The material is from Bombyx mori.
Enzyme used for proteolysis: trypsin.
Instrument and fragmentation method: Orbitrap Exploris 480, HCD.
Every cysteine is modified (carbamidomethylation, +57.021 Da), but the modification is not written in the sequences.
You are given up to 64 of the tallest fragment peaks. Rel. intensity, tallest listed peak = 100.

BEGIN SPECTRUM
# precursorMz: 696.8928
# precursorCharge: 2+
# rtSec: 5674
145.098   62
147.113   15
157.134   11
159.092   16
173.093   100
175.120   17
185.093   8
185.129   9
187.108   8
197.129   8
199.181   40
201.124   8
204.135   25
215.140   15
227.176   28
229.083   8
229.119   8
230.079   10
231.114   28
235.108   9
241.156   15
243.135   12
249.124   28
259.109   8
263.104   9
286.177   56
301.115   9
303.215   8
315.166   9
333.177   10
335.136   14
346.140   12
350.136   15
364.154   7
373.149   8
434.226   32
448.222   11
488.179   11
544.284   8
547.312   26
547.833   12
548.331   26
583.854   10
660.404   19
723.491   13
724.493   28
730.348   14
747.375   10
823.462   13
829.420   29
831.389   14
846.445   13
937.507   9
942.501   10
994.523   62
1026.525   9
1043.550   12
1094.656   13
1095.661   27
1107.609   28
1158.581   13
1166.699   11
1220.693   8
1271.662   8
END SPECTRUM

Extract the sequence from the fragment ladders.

In neutral form, the 2+ precursor at m/z 696.8928 has a mass of 1391.771 Da.

y ladder as read from the C-terminus, with water plus a proton (19.018) as the base:
y1 147.113: +128.095 = K
y2 204.135: +57.022 = G
y3 333.177: +129.042 = E
y4 434.226: +101.049 = T
y5 547.312: +113.086 = L/I
y7 823.462: +276.150 = a gap that fits L/I + Y (order open)
y8 937.507: +114.045 = N
y9 994.523: +57.016 = G
y10 1107.609: +113.086 = L/I
y11 1220.693: +113.084 = L/I
From: last y ion; to: whole peptide (MH+); difference: 172.09 = a gap that fits A + T (order open)

The b ions, taken from the N-terminus, build up from a proton (1.007):
b2 173.093: +172.086 = a gap that fits A + T (order open)
b3 286.177: +113.084 = L/I

Reading, N- to C-terminus: {172.086}LLGN{276.150}LTEGK (unresolved stretches are given as masses). Read L as L or I.

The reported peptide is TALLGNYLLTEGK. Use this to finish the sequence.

TA weighs 172.085, for the gap of 172.086.
YL weighs 276.147, for the gap of 276.150.
Its calculated mass is 1391.766 Da, and the precursor gives 1391.771.

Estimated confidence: high
Annotated peaks: 145.098 is a2, 147.113 is y1, 157.134 is internal AL-CO, 173.093 is b2, 185.129 is internal AL, 187.108 is y2-NH3, 197.129 is internal LT-H2O, 199.181 is internal LL-CO, 204.135 is y2, 215.140 is internal LT, 227.176 is internal LL, 286.177 is b3, 315.166 is y3-H2O, 333.177 is y3, 335.136 is internal GNY, 434.226 is y4, 448.222 is internal LGNY, 547.312 is y5, 823.462 is y7, 937.507 is y8, 994.523 is y9, 1107.609 is y10, 1220.693 is y11